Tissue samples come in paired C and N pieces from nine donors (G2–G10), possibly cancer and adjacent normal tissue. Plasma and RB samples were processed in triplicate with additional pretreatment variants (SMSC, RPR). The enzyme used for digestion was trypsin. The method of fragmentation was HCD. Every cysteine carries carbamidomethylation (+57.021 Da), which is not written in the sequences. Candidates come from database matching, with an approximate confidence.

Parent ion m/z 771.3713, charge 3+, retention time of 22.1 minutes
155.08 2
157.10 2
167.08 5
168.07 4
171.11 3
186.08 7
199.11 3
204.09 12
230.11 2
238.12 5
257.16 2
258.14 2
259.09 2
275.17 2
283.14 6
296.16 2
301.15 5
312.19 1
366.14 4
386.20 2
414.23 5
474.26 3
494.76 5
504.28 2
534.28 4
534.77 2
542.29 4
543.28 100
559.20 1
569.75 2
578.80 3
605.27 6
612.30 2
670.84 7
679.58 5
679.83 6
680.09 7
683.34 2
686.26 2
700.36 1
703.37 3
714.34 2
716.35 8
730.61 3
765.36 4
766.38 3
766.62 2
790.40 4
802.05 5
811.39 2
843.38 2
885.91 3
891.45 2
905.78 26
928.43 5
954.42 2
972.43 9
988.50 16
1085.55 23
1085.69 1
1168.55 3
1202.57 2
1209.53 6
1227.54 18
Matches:
1. ATQLQGDEEPSAPPTSTQAQQK (confidence 99%)
Modified residues: none
Molecular formula: C95H154N28O39
Theoretical neutral mass: 2311.0928 Da
Mass error: -0.3 ppm
Matched intensity: 66%
Bond coverage: 14 of 21
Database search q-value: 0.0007
Order taken from the database: A1-Q3, G6-D7, P10-S11, T17-Q18, A19-Q20, Q21-K22
Identified fragments: y2 +QK = 275.17 | y4 +AQ = 474.26 | y6 +TQ = 703.37 | y7 +S = 790.40 | y8 +T = 891.45 | y9 +P = 988.50 | y9^2 = 494.76 | y10 +P = 1085.55 | y10^2 = 543.28 | y11^2 +A = 578.80 | y13^2 +PS = 670.84 | y17^2 = 885.91 | b3 +ATQ = 301.15 | b4 +L = 414.23 | b5 +Q = 542.29 | b7 +GD = 714.34 | b8 +E = 843.38 | b9 +E = 972.43 | b12 +PSA = 1227.54 | y2-H2O = 257.16 | y2-NH3 = 258.14 | y3-NH3 = 386.20 | y10-H2O^2 = 534.28 | y10-NH3^2 = 534.77 | b2-H2O = 155.08 | b3-H2O = 283.14 | b9-H2O = 954.42 | b12-H2O = 1209.53 | prec-H2O^3 = 765.36 | int PT-CO = 171.11 | int PT = 199.11 | int TQ = 230.11 | int EE = 259.09 | int PPT = 296.16 | int PPTSTQ = 612.30